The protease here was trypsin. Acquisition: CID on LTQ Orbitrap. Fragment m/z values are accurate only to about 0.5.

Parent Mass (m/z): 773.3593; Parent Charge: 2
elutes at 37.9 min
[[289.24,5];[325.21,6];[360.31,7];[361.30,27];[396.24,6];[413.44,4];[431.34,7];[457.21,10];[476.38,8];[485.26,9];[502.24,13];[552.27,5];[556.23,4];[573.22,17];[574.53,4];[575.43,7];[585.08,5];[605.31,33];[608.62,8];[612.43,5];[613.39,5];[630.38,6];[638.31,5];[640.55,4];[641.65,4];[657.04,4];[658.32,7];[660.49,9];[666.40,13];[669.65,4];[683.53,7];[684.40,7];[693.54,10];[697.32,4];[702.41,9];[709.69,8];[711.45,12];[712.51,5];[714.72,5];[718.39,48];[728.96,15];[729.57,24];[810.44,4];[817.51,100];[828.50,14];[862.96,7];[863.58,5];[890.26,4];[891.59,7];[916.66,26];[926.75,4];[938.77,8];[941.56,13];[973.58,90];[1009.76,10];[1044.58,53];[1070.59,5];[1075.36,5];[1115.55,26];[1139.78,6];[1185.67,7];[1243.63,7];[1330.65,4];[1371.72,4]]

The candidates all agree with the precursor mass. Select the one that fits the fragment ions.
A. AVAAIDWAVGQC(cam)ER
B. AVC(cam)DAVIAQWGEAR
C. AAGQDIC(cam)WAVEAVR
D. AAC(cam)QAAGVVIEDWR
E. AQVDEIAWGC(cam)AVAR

D, i.e. AAC(cam)QAAGVVIEDWR.

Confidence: 99%
What each peak is: 361.30 = y2; 476.38 = y3; 605.31 = y4; 718.39 = y5; 817.51 = y6; 916.66 = y7; 973.58 = y8; 1044.58 = y9; 1115.55 = y10; 1243.63 = y11; 702.41 = y12++; 431.34 = b4; 502.24 = b5; 573.22 = b6; 630.38 = b7; 828.50 = b9; 941.56 = b10; 1070.59 = b11; 1185.67 = b12; 1371.72 = b13; 693.54 = y12-H2O++; 728.96 = y13-H2O++; 485.26 = b5-NH3; 556.23 = b6-NH3; 612.43 = b7-H2O; 711.45 = b8-H2O; 810.44 = b9-H2O